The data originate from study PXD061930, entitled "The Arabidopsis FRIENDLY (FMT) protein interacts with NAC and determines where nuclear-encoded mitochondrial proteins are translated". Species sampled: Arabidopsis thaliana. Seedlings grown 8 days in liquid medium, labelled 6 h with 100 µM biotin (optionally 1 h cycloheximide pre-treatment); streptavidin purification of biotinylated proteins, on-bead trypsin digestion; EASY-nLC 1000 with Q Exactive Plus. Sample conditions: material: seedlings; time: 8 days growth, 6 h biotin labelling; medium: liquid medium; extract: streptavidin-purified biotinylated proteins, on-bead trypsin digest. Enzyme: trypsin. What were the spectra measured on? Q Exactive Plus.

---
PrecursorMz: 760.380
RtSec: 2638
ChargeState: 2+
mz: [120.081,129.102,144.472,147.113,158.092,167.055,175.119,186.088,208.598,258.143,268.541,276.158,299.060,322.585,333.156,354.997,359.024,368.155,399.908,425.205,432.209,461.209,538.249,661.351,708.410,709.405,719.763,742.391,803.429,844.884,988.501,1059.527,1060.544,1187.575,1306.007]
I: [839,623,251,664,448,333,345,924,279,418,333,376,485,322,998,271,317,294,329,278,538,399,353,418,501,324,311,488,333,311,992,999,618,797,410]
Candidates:
1. NAFQAGQAAGKAEEK (prob. 0.99)
Elemental formula: C64H102N20O23
Share of listed intensity explained: 50%
Bond coverage: 8 of 14
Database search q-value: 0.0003
Order taken from the database: N1-A2, G6-Q7, G10-E13
Fragment assignments: 147.113 y1, 276.158 y2, 661.351 y6, 803.429 y8, 988.501 y10, 1059.527 y11, 186.088 b2, 333.156 b3, 461.209 b4, 129.102 y1-18, 258.143 y2-18, 158.092 a2, 120.081 Imm-F